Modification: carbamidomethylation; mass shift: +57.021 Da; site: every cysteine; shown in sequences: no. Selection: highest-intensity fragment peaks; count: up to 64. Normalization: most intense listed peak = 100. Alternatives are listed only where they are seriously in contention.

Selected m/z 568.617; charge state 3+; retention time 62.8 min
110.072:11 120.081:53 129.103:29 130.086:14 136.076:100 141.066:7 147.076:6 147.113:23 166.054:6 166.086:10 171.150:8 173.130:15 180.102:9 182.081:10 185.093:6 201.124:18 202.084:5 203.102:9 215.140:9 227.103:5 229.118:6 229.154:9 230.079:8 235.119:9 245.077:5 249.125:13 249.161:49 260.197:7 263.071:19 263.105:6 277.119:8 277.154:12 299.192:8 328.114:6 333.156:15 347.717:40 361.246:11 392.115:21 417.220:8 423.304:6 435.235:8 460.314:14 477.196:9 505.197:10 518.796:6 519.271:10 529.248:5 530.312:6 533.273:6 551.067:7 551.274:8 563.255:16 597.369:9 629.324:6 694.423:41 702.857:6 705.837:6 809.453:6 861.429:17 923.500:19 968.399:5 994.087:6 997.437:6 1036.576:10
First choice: YLM[Oxidation]DEINDPHVTIK - 99%
Modified residues: oxidation on M3 | Formula: C75H118N18O25S | Intensity explained: 63% | Bonds covered: 10 of 13 | Protein's organism: Danio rerio | Precursor neutral mass: 1702.829 Da
Annotated peaks:
110.072 11 imm(H)
120.081 53 none
129.103 29 y1-H2O
130.086 14 y1-NH3
136.076 100 imm(Y)
141.066 7 none
147.076 6 none
147.113 23 y1
166.054 6 none
166.086 10 none
171.150 8 none
173.130 15 int VT-CO
180.102 9 none
182.081 10 none
185.093 6 none
201.124 18 int VT
202.084 5 int ND-CO
203.102 9 none
215.140 9 int TI
227.103 5 none
229.118 6 none
229.154 9 none
230.079 8 int ND
235.119 9 int PH
245.077 5 int DE
249.125 13 none
249.161 49 a2
260.197 7 y2
263.071 19 int M[Oxidation]D
263.105 6 none
277.119 8 none
277.154 12 b2
299.192 8 y5^2
328.114 6 none
333.156 15 none
347.717 40 y6^2
361.246 11 y3
392.115 21 int M[Oxidation]DE
417.220 8 none
423.304 6 none
435.235 8 int PHVT
460.314 14 y4
477.196 9 none
505.197 10 int LM[Oxidation]DE
518.796 6 y9^2
519.271 10 none
529.248 5 none
530.312 6 none
533.273 6 none
551.067 7 none
551.274 8 none
563.255 16 none
597.369 9 y5
629.324 6 none
694.423 41 y6
702.857 6 none
705.837 6 y12-NH3^2
809.453 6 y7
861.429 17 none
923.500 19 y8
968.399 5 none
994.087 6 none
997.437 6 none
1036.576 10 y9

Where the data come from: The sample under study is from Danio rerio. Recorded for this sample: material: gut; genotype: wild type. The protease here was trypsin. The mass spectrometer used was Orbitrap Exploris 480, with HCD as the fragmentation method.